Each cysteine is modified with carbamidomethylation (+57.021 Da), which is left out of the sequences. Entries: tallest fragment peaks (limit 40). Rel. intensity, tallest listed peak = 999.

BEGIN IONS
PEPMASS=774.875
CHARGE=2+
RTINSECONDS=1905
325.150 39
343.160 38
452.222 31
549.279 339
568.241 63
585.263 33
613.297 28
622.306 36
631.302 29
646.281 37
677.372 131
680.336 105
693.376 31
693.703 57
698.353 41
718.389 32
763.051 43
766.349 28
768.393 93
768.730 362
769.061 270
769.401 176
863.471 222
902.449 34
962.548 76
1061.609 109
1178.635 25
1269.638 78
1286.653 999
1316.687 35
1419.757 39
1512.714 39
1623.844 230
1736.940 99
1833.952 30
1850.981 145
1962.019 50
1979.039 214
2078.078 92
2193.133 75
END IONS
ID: MMPGTQGQGWNITK
How sure: about even, 60%
Next best: other (about even, 40%)
Observed mass: 1547.735 Da
Assigned peaks: 718.389: y(6); 1286.653: y(12); 646.281: b(6); 1269.638: y(12)-NH3; 766.349: precursor-NH3^2
Probable co-eluting peptide: QDVQNLGFKDDVVSVKPGYGR, charge 3, m/z 774.40; its peaks: 343.160: b(3); 452.222: y(4); 549.279: y(5); 585.263: b(5); 677.372: y(6); 863.471: y(8); 962.548: y(9); 1061.609: y(10); 1419.757: y(13); 1623.844: y(15); 1736.940: y(16); 1850.981: y(17); 1979.039: y(18); 2193.133: y(20)

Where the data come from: Sampled organism(s): Flavobacterium johnsoniae. The digesting enzyme was trypsin. Mass spectrometer used: timsTOF Pro.